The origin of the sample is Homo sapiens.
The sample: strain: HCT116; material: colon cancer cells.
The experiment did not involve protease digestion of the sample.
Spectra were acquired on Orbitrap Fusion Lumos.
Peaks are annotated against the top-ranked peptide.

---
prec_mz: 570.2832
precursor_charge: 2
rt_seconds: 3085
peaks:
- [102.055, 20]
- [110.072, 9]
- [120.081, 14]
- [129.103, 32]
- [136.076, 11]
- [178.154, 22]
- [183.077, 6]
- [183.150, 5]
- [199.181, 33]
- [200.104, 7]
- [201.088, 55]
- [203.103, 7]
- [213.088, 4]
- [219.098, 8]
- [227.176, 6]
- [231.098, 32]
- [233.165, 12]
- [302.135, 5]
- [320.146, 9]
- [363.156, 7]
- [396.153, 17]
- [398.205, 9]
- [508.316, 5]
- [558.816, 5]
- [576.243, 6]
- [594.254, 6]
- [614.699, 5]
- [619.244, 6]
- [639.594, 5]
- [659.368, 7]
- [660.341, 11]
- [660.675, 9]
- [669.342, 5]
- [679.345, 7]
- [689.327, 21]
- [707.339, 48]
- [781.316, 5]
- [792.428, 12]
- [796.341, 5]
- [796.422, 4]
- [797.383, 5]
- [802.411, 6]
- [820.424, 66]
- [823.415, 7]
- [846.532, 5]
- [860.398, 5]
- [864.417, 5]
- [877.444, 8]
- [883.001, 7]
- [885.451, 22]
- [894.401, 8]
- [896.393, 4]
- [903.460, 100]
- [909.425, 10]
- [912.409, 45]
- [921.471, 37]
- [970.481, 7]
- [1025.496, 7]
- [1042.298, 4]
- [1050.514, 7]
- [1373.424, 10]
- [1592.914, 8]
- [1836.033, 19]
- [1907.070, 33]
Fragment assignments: 219.098: y2, 320.146: y3, 396.153: b3, 594.254: b5, 707.339: b6, 820.424: b7, 921.471: b8, 1050.514: b9, 201.088: y2-H2O, 302.135: y3-H2O, 576.243: b5-H2O, 689.327: b6-H2O, 802.411: b7-H2O, 903.460: b8-H2O, 102.055: a1, 231.098: a2, 679.345: a6, 792.428: a7, 110.072: Imm-H
What it could be:
1. EEHPTLLTEA [firm, 99%]
Mods: none | Monoisotopic mass: 1138.5506 Da | Error: +1.1 ppm | Intensity explained: 50% | Order not shown by the fragments: E1-H3, P4-T5
Probably mixed in: IIDENGVHEL (2+, m/z 569.79): 227.176: b2, 398.205: y3, 797.383: y7, 912.409: y8, 1025.496: y9